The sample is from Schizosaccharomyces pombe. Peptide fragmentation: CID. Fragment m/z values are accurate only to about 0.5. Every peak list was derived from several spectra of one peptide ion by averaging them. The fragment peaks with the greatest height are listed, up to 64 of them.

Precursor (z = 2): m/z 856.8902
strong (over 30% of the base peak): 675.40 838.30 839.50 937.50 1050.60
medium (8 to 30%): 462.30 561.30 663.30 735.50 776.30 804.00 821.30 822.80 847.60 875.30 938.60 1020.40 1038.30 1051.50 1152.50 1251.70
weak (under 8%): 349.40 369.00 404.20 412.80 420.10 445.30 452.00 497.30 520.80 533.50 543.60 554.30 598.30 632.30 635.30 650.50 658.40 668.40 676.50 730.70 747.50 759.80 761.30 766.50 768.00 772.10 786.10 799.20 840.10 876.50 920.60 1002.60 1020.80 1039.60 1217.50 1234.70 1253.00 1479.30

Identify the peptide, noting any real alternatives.
GADC[Carbamidomethyl]C[Carbamidomethyl]VIVYNVNNSK
How sure: near certain, 99%

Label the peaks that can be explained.
- 462.30: y4
- 561.30: y5
- 675.40: y6
- 838.30: y7
- 937.50: y8
- 1050.60: y9
- 735.50: y12²⁺
- 404.20: b4
- 663.30: b6
- 776.30: b7
- 875.30: b8
- 1038.30: b9
- 1152.50: b10
- 1251.70: b11
- 445.30: y4-NH3
- 658.40: y6-NH3
- 821.30: y7-NH3
- 920.60: y8-NH3
- 1020.40: b9-H2O
- 1234.70: b11-NH3
- 635.30: a6
- 676.50: y6 iso1
- 938.60: y8 iso1
- 1051.50: y9 iso1

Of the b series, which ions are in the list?
b4, b6, b7, b8, b9, b10 and b11.